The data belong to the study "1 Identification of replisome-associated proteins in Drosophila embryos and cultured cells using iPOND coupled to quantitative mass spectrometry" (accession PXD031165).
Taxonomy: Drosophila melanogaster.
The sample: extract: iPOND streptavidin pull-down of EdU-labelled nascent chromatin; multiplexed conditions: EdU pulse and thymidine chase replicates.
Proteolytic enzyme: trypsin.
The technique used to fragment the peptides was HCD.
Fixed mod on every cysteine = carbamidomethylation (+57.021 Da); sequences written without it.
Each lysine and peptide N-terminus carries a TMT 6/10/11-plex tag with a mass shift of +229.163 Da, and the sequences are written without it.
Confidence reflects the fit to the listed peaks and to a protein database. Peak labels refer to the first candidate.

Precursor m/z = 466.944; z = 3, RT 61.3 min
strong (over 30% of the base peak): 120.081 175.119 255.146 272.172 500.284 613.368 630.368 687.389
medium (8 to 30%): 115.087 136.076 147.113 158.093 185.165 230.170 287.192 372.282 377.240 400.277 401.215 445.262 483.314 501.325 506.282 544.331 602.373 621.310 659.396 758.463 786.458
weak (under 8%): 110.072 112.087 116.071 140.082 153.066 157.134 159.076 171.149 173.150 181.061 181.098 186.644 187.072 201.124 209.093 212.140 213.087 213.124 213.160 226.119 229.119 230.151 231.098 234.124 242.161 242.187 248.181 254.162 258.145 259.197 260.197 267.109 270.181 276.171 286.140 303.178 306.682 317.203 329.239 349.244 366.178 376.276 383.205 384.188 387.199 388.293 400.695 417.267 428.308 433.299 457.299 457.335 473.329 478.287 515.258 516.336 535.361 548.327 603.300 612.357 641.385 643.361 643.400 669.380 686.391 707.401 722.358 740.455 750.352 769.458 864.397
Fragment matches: {"y1": 175.12, "y2": 272.17, "y3": 401.22, "y4": 500.28, "y5": 613.37, "y7": 769.46, "b1": 287.19, "b2": 400.28, "b3": 501.33, "b4": 630.37, "b5": 687.39, "b6": 786.46, "y1-NH3": 158.09, "y2-H2O": 254.16, "y2-NH3": 255.15, "y3-H2O": 383.21, "y3-NH3": 384.19, "b3-H2O": 483.31, "b4-H2O": 612.36, "b5-H2O": 669.38, "a1": 259.20, "a2": 372.28, "a3": 473.33, "a4": 602.37, "a5": 659.40, "a6": 758.46, "internal EG-CO": 159.08, "internal VI-CO": 185.17, "internal EG": 187.07, "internal VE-CO": 201.12, "internal TE-H2O": 213.09, "internal VI": 213.16, "internal VE": 229.12, "internal TE": 231.10, "internal GVI": 270.18, "internal EGV": 286.14, "imm. R-NH3": 112.09, "whole tag": 230.17}
Leading candidate: GITEGVIVEPR, near certain, 99%
Modified residues: only the fixed ones
Elemental formula: C59[13C]4H108N15[15N]O19
Explained intensity: 68%
Protein match: Inosine triphosphate pyrophosphatase (CG8891, Q9VMW7)
Residues: 128-138
Order taken from the database: none